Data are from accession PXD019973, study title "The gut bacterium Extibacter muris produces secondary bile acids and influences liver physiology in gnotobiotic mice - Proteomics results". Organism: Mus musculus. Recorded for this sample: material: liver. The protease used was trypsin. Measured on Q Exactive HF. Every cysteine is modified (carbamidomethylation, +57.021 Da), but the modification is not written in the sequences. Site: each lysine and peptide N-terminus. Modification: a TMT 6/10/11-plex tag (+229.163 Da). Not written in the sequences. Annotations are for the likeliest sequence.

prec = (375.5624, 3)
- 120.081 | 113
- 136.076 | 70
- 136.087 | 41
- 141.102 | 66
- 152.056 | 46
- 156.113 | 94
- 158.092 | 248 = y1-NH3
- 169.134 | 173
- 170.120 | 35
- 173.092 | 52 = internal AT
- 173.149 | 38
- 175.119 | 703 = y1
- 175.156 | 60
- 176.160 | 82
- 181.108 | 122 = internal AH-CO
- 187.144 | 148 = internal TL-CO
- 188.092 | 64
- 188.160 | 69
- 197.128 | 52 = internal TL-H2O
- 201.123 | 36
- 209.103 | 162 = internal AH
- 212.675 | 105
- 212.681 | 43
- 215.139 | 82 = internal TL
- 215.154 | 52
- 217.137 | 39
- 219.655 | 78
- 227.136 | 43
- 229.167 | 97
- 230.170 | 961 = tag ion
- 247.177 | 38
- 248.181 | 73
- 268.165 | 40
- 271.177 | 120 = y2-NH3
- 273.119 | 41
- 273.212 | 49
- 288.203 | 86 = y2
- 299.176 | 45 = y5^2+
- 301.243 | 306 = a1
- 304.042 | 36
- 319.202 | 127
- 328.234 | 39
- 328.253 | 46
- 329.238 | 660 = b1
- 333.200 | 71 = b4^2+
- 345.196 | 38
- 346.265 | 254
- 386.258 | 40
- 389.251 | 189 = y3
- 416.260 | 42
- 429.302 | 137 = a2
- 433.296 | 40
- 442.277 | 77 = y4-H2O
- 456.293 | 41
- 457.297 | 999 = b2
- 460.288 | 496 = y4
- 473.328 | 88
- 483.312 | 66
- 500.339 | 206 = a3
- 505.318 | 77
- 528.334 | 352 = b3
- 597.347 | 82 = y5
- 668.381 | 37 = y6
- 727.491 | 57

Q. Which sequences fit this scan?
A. VQAHATLR 0.99

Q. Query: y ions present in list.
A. y1, y2, y3, y4, y5 and y6.

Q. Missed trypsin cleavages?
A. Count: 0.

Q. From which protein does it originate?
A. Dihydropyrimidine dehydrogenase [NADP(+)] (Dpyd, Q8CHR6), residues 22 to 29.